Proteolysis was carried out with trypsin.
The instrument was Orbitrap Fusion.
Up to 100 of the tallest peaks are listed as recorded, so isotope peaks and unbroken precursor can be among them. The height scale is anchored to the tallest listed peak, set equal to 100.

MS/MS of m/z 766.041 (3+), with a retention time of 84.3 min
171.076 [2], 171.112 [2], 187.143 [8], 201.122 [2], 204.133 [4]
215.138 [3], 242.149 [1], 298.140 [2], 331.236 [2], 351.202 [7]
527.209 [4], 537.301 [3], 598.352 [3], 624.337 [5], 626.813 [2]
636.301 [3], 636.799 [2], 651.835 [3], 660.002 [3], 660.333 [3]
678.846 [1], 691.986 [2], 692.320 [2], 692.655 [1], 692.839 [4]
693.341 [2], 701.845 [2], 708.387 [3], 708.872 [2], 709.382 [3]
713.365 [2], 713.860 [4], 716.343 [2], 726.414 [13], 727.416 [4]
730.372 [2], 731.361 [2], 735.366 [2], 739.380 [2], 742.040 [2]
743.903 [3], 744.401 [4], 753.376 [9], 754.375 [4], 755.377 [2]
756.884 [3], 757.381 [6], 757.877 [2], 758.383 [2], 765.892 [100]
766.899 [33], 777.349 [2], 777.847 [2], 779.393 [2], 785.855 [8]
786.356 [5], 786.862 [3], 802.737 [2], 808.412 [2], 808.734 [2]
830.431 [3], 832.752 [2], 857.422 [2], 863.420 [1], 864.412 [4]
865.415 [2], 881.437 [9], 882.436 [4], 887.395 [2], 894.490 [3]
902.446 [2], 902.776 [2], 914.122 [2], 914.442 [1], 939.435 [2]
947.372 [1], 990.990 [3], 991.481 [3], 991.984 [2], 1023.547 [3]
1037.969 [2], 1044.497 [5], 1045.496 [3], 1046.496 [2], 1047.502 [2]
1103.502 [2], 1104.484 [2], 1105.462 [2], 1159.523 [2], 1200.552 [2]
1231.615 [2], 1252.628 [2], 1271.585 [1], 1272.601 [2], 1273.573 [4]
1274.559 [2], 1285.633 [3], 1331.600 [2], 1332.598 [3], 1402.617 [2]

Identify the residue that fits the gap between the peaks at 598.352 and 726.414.
The gap comes to 128.062. The residue that fits is glutamine (Q), residue mass 128.059.

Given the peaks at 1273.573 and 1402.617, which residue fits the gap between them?
Peak-to-peak difference 129.044; matches glutamate (E), residue mass 129.043.

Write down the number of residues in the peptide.
It contains 21 residues.

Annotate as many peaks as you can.
ion	m/z
y2 +GK	204.133
y3 +F	351.202
y5 +SV	537.301
y6 +S	624.337
y7 +E	753.376
y8 +Q	881.437
y9 +Y	1044.497
y10 +D	1159.523
y11 +N	1273.573
y12 +E	1402.617
y14(2+) +PA	785.855
b6	598.352
b7 +Q	726.414
b10 +PAE	1023.547
b12 +ND	1252.628
b12(2+)	626.813
y7-H2O	735.366
y8-H2O	863.420
y8-NH3	864.412
y14-NH3(2+)	777.349
int PAE	298.140
int PAEND	527.209
b7 13C	727.416
y7 13C	754.375
y7 13C2	755.377
y14-NH3(2+) 13C	777.847
y14(2+) 13C	786.356
y14(2+) 13C2	786.862
y8-NH3 13C	865.415
y8 13C	882.436
y9 13C	1045.496
y9 13C2	1046.496
y9 13C3	1047.502

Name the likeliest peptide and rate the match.
1. AKGVELQPAENDYQESSVFGK (0.99)

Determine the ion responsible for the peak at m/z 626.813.
The ion at m/z 626.813 is b12(2+), corresponding to the first 12 residues (AKGVELQPAEND), charge 2+.

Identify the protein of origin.
Ferredoxin (ABID13_005700, A0A3E2VB68, Enterocloster citroniae), residues 355 to 375 (not unique: other genes encoding it, 1).

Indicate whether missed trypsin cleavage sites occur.
1: after K2.